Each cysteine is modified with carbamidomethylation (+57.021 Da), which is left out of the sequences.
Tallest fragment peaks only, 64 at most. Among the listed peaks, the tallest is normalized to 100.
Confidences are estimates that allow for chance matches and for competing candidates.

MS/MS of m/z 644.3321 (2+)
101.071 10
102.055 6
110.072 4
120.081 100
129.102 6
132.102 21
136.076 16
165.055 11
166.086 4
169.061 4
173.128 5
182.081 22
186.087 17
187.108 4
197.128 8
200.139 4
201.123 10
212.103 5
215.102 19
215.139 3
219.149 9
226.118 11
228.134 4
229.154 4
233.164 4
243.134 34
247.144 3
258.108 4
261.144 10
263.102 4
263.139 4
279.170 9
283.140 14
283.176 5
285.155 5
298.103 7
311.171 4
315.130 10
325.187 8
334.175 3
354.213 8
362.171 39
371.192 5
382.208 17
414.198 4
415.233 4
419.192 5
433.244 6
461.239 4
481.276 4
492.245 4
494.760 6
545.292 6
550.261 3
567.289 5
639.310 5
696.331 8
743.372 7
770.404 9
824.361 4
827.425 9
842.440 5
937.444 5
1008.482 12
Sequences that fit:
#1 VDFVGPQVGQEL (99%)
PTMs: none
Calculated mass: 1286.6507 Da
Precursor mass error: -0.8 ppm
Intensity explained: 68%
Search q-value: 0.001
From protein: Protein-export membrane protein SecF (secF, A0A2S6EXV4)
Protein's organism: Legionella pneumophila
Measured neutral mass: 1286.650 Da
Specificity: one end was not made by the enzyme
Residues the ladder does not order: V1-D2, P6-Q7, G9-Q10
Assignments: 120.081 imm(F) | 362.171 b(3) | 243.134 y(2)-H2O | 132.102 y(1) | 215.102 b(2) | 382.208 int(VGPQ) | 186.087 int(GQ) | 283.140 int(GPQ) | 226.118 int(PQ) | 315.130 int(GQE) | 101.071 imm(Q) | 261.144 y(2) | 827.425 y(8) | 770.404 y(7) | 219.149 int(FV-CO) | 325.187 int(PQV) | 743.372 b(7) | 102.055 imm(E) | 545.292 y(5) | 433.244 a(4) | 639.310 int(PQVGQE) | 419.192 int(DFVG) | 285.155 int(QVG) | 842.440 b(8) | 371.192 y(3)-H2O | 187.108 a(2) | 258.108 int(QE) | 414.198 int(VGQE) | 228.134 int(QV) | 263.102 int(DF) | 200.139 int(QV-CO) | 461.239 b(4) | 334.175 a(3) | 247.144 int(FV)

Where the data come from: The sample was sourced from Legionella pneumophila. The sample was digested using trypsin. Note that the data were acquired on Q Exactive with HCD fragmentation.